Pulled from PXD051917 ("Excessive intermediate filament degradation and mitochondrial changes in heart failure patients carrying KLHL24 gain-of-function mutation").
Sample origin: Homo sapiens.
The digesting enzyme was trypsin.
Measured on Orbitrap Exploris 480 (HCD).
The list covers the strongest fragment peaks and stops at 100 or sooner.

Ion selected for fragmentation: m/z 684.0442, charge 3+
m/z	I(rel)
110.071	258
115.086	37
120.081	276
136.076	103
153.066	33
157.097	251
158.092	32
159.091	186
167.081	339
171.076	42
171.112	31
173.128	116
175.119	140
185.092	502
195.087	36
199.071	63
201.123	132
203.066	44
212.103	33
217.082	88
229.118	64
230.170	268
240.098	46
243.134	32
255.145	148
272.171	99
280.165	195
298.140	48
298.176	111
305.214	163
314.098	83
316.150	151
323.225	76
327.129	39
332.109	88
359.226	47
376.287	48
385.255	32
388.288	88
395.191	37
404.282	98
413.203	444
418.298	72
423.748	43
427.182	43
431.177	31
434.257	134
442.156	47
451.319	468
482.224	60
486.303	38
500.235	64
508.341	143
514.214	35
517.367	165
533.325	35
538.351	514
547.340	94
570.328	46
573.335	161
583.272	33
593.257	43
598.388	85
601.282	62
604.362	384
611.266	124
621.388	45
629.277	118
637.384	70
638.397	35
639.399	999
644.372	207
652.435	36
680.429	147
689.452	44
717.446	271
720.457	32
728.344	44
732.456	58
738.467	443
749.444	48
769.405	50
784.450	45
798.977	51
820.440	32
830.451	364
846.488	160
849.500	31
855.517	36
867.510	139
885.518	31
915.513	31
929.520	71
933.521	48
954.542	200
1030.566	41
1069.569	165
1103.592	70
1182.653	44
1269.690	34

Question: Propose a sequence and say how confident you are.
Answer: (+304.21)-EIGLESSTVWASTLPR
Assignment confidence: 99%

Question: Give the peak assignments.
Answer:
175.119: y1 +R
272.171: y2 +P
385.255: y3 +L
486.303: y4 +T
573.335: y5 +S
644.372: y6 +A
830.451: y7 +W
929.520: y8 +V
1030.566: y9 +T
434.257: b1 +(+304.21)-E
547.340: b2 +I
604.362: b3 +G
717.446: b4 +L
846.488: b5 +E
933.521: b6 +S
158.092: y1-NH3
255.145: y2-NH3
915.513: b6-H2O
1103.592: b8-H2O
689.452: a4
159.091: imm(W)
305.214: tag ion

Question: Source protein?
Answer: Dystonin (DST, Q03001), residues 3338 to 3353.